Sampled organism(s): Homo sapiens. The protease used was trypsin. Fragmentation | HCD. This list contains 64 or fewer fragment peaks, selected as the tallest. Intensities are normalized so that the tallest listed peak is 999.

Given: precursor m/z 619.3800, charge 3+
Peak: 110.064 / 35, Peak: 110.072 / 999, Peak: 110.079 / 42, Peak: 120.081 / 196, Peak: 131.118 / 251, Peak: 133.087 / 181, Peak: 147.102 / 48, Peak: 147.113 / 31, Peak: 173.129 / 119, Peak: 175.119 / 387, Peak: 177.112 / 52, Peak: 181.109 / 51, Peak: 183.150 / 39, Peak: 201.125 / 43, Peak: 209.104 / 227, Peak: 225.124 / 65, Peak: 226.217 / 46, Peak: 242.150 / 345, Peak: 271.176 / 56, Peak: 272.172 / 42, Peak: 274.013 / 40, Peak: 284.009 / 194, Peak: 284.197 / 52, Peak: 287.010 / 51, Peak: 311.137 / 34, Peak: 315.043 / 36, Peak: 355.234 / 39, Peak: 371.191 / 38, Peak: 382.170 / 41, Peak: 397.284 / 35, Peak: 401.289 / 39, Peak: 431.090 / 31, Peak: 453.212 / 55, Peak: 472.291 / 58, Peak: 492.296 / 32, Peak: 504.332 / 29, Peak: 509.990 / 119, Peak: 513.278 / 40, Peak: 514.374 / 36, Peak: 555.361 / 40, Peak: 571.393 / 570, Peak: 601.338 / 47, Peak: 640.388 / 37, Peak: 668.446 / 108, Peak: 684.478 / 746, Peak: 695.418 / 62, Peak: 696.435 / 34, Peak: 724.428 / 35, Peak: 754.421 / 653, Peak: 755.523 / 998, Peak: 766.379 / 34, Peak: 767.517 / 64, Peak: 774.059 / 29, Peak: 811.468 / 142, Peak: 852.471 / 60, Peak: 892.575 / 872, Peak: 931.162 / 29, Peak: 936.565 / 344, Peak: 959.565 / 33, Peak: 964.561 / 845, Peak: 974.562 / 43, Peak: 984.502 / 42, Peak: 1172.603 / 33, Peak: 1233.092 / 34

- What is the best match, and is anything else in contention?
  LQEIRNPIHAIGLLIR [99%]

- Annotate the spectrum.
  imm. H	110.07
y1+	175.12
internal HA-CO	181.11
internal HA	209.10
b2-NH3+	225.12
b2+	242.15
y2-NH3+	271.18
internal IGL	284.20
internal AIGL	355.23
b3+	371.19
internal IGLL	397.28
y3+	401.29
internal EIRN	513.28
y4+	514.37
y5+	571.39
y6+	684.48
b6+	754.42
y7+	755.52
y8+	892.58
a8+	936.57
b8+	964.56

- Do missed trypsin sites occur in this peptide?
  Cleavage was missed after R5, for a total of 1.

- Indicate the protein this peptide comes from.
  Nuclear pore complex protein Nup160 (NUP160, Q12769), residues 662 to 677.

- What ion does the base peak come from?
  Peak m/z 110.072 -> imm. H: the immonium ion of histidine.

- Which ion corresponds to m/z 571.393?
  mz=571.393; ion=y5+; description=the last 5 residues (GLLIR), charge 1+